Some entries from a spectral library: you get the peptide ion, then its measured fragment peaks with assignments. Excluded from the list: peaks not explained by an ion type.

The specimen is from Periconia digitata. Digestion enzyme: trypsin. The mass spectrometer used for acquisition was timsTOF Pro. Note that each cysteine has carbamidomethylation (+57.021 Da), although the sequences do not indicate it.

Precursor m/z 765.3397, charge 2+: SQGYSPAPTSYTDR
x:273.118 i:59 ion:b3+
x:436.181 i:124 ion:b4+
x:523.210 i:149 ion:b5+
x:641.279 i:38 ion:y5+
x:673.281 i:37 ion:b7-H2O+
x:691.299 i:188 ion:b7+
x:721.824 i:56 ion:y13++
x:839.384 i:557 ion:y7+
x:1007.473 i:1000 ion:y9+
x:1094.498 i:575 ion:y10+
x:1257.573 i:56 ion:y11+
x:1314.586 i:304 ion:y12+
Estimated confidence: 99%

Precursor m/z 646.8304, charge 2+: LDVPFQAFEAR
x:328.178 i:13 ion:b3+
x:373.182 i:11 ion:PFQ internal
x:425.236 i:11 ion:b4+
x:444.224 i:10 ion:PFQA internal
x:522.260 i:77 ion:y4+
x:593.300 i:91 ion:y5+
x:721.356 i:150 ion:y6+
x:771.393 i:22 ion:b7+
x:868.430 i:111 ion:y7+
x:948.454 i:36 ion:y8-NH3+
x:965.480 i:1000 ion:y8+
x:1064.543 i:162 ion:y9+
x:1179.583 i:28 ion:y10+
x:1292.647 i:56 ion:precursor+
Estimated confidence: 99%